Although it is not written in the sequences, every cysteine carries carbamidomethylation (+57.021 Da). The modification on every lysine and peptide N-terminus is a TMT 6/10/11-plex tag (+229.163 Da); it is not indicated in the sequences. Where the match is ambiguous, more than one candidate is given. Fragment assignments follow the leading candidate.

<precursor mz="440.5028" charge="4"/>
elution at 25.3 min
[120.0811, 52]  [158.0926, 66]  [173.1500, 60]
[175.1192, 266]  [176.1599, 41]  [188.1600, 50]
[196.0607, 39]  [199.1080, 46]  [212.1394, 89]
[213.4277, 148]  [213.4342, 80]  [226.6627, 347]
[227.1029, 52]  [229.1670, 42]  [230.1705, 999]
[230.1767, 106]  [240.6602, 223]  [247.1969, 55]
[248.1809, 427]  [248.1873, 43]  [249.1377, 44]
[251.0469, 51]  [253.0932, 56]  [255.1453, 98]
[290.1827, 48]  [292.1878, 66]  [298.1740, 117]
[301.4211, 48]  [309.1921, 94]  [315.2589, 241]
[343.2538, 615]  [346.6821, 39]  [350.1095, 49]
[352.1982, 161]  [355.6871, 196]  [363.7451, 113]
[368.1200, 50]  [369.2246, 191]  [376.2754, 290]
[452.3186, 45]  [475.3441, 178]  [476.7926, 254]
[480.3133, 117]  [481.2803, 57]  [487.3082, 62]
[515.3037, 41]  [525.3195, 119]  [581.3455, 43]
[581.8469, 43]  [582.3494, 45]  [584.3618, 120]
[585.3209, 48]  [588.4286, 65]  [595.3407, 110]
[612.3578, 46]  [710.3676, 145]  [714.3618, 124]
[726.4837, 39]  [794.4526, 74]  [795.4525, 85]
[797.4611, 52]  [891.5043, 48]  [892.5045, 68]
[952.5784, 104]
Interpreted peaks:
m/z 175.1192: y1
m/z 369.2246: y3
m/z 726.4837: y4
m/z 363.7451: y4²⁺
m/z 952.5784: y6
m/z 476.7926: y6²⁺
m/z 525.3195: y7²⁺
m/z 343.2538: b1
m/z 480.3133: b2
m/z 240.6602: b2²⁺
m/z 595.3407: b3
m/z 298.1740: b3²⁺
m/z 710.3676: b4
m/z 355.6871: b4²⁺
m/z 158.0926: y1-NH3
m/z 255.1453: y2-NH3
m/z 352.1982: y3-NH3
m/z 346.6821: b4-H2O²⁺
m/z 315.2589: a1
m/z 452.3186: a2
m/z 199.1080: int. PQ[Deamidated]-CO
m/z 227.1029: int. PQ[Deamidated]
m/z 253.0932: int. HD
m/z 368.1200: int. HDD
m/z 487.3082: int. Q[Deamidated]K
m/z 584.3618: int. PQ[Deamidated]K
m/z 230.1705: tag ion
Peptide: LHDDPPQ[Deamidated]KPPR, confident
Modifications: deamidation on Q7
Calculated mass: 1757.9830 Da
Explained intensity: 59%
Backbone bonds with an ion: 8 of 10
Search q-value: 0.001
Protein match: Ankyrin repeat and sterile alpha motif domain-containing protein 1B (Anks1b, Q8BIZ1)
Observed mass: 1757.982 Da

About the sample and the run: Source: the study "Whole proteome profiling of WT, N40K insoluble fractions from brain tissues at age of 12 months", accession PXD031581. Species: Mus musculus. Sample details: run type: fraction series; material: hippocampus; time: 12 months of age; extract: RIPA-insoluble fraction (8 M urea, 2% SDS); tmt mix: wild type and N40K transgenic; fraction: 35. Digestion enzyme: trypsin. MS2 spectra: HCD, acquired on Q Exactive HF.